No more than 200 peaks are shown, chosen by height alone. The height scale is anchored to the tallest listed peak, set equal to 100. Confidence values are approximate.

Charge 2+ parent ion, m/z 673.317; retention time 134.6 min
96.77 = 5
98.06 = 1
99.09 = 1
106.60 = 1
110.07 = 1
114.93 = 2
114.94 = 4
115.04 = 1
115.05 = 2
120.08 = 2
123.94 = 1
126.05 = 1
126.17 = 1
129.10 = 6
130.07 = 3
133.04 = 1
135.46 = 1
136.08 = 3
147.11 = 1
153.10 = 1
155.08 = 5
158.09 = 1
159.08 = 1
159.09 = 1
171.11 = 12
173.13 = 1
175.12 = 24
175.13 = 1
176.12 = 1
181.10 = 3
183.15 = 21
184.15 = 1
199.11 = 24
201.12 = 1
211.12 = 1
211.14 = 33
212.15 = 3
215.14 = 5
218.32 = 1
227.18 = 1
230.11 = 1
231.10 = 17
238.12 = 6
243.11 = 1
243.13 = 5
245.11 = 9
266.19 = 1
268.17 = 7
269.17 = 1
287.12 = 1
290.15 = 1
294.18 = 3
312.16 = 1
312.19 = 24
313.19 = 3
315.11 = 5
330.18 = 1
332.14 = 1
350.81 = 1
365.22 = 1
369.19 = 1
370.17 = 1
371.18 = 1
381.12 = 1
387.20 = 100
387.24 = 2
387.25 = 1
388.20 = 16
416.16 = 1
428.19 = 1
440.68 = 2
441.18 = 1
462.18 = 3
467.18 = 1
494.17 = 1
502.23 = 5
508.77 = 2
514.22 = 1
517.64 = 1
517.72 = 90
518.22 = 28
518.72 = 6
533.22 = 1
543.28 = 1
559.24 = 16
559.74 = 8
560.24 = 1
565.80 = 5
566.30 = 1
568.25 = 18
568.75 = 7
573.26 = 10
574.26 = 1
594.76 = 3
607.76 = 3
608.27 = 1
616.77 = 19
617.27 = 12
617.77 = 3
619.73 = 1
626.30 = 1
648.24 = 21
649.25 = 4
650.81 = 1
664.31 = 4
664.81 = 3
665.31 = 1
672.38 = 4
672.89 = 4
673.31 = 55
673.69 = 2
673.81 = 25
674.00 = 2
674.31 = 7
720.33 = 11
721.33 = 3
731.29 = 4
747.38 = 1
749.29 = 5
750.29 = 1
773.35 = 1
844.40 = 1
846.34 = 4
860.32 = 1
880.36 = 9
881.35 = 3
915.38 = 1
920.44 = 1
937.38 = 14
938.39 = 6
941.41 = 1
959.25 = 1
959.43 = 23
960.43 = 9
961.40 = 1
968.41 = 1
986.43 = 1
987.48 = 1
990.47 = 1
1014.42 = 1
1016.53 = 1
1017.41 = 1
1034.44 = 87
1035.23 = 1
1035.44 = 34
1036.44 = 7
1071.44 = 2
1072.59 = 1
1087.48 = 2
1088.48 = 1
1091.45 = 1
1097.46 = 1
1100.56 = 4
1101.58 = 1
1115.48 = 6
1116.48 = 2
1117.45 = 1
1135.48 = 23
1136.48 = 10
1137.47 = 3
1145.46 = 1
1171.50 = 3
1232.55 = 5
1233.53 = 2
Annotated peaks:
- 175.12: y1 +R
- 290.15: y2 +D
- 387.20: y3 +P
- 502.23: y4 +D
- 573.26: y5 +A
- 720.33: y6 +F
- 880.36: y7 +C(cam)
- 440.68: y7++
- 937.38: y8 +G
- 1034.44: y9 +P
- 517.72: y9++
- 1135.48: y10 +T
- 568.25: y10++
- 1232.55: y11 +P
- 616.77: y11++
- 211.14: b2 +LP
- 312.19: b3 +T
- 626.30: b6 +PGC(cam)
- 844.40: b8 +FA
- 959.43: b9 +D
- 158.09: y1-NH3
- 369.19: y3-H2O
- 370.17: y3-NH3
- 1017.41: y9-NH3
- 559.24: y10-H2O++
- 607.76: y11-H2O++
- 294.18: b3-H2O
- 941.41: b9-H2O
- 183.15: a2
- 664.31: precursor-H2O++
- 673.31: precursor++
- 155.08: PG internal
- 171.11: PT-CO internal
- 181.10: PT-H2O internal
- 199.11: PT internal
- 315.11: PGC(cam) internal
- 416.16: TPGC(cam) internal
- 462.18: PGC(cam)F internal
- 533.22: PGC(cam)FA internal
- 648.24: PGC(cam)FAD internal
- 120.08: F immonium
- 133.04: C(cam) immonium
- 176.12: y1 isotope
- 184.15: a2 isotope
- 212.15: b2 isotope
- 313.19: b3 isotope
- 388.20: y3 isotope
- 441.18: y7++ isotope
- 518.22: y9++ isotope
- 518.72: y9++ 2nd isotope
- 559.74: y10-H2O++ isotope
- 560.24: y10-H2O++ 2nd isotope
- 568.75: y10++ isotope
- 617.27: y11++ isotope
- 649.25: PGC(cam)FAD internal isotope
- 664.81: precursor-H2O++ isotope
- 665.31: precursor-H2O++ 2nd isotope
- 673.81: precursor++ isotope
- 938.39: y8 isotope
- 960.43: b9 isotope
- 1035.44: y9 isotope
- 1036.44: y9 2nd isotope
- 1136.48: y10 isotope
- 1137.47: y10 2nd isotope
Likeliest peptide: LPTPGC(cam)FADPDR [secure]
Modified residues: carbamidomethylation on C6 | Measured neutral mass: 1344.619 Da | Order taken from the database: none

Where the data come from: Digestion: trypsin. Recorded with HCD fragmentation (instrument: Q Exactive).